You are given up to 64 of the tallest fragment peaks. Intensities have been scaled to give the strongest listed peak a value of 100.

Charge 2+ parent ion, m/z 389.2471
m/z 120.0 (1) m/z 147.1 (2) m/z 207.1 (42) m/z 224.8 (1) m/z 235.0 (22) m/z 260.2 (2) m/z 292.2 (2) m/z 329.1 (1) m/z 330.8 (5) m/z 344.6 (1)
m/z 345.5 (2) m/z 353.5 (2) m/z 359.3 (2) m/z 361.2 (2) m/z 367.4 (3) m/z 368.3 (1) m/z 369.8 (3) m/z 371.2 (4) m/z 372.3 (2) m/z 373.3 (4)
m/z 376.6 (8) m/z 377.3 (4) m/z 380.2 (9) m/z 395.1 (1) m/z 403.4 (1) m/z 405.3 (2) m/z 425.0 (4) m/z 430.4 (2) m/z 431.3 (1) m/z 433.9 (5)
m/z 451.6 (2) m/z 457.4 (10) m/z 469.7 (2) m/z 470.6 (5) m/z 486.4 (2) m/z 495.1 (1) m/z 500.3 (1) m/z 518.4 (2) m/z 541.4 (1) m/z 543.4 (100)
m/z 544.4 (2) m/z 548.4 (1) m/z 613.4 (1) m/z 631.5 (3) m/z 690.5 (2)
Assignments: 207.1 (a2) | 235.0 (b2) | 260.2 (y2) | 373.3 (y3) | 377.3 (a4) | 380.2 (precursor-H2O(2+)) | 543.4 (y5) | 544.4 (y5 iso1) | 631.5 (b6)
Top hit: SFGILIK
Conf.: confident, 99%
Monoisotopic mass: 776.4796 Da | Observed mass: 776.480 Da | Stretches of unproven order: S1-F2, G3-I4

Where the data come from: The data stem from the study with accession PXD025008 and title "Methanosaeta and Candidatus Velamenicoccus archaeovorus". The sample: run type: fraction series; organism: Methanosaeta and Candidatus Velamenicoccus archaeovorus (enrichment culture); material: cells; medium: methanogenic medium with limonene as carbon source; fraction: gel slice 10. The digestion used trypsin. Fragmentation by CID; spectra measured on LTQ Orbitrap Velos. Fragment m/z values are accurate only to about 0.5.